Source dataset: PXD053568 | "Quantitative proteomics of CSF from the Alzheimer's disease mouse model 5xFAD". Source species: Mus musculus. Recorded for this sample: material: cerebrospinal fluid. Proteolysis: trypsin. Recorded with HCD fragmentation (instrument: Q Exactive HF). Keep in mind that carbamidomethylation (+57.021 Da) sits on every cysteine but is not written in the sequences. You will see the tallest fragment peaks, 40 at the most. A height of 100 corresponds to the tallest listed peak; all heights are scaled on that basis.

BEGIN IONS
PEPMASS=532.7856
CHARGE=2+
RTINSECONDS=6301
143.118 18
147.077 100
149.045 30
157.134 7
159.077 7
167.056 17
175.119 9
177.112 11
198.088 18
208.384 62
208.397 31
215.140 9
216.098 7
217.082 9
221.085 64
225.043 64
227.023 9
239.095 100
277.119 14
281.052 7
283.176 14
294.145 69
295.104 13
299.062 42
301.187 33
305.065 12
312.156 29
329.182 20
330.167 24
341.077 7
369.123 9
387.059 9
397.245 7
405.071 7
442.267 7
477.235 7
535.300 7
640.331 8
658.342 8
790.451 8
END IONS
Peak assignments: 147.08 -> y1 +Q | 294.15 -> y2 +F | 159.08 -> b2 +AS | 216.10 -> b3 +G | 329.18 -> b4 +I | 442.27 -> b5 +I | 658.34 -> b7 +DT | 277.12 -> y2-NH3 | 198.09 -> b3-H2O | 640.33 -> b7-H2O | 301.19 -> a4 | 312.16 -> int. IDT-H2O | 330.17 -> int. IDT | 477.24 -> int. DTLF
Leading candidate: ASGIIDTLFQ, 0.99
PTMs: none
Chemical formula: C48H77N11O16
Theoretical neutral mass: 1063.5550 Da
Precursor mass error: +1.6 ppm
Explained intensity: 38%
Cleavages seen: 7 of 9
Protein: Clusterin (Clu, Q06890)
Position in protein: 182-191
Observed mass: 1063.557 Da
Residues whose order the peaks leave open: A1-S2, D6-T7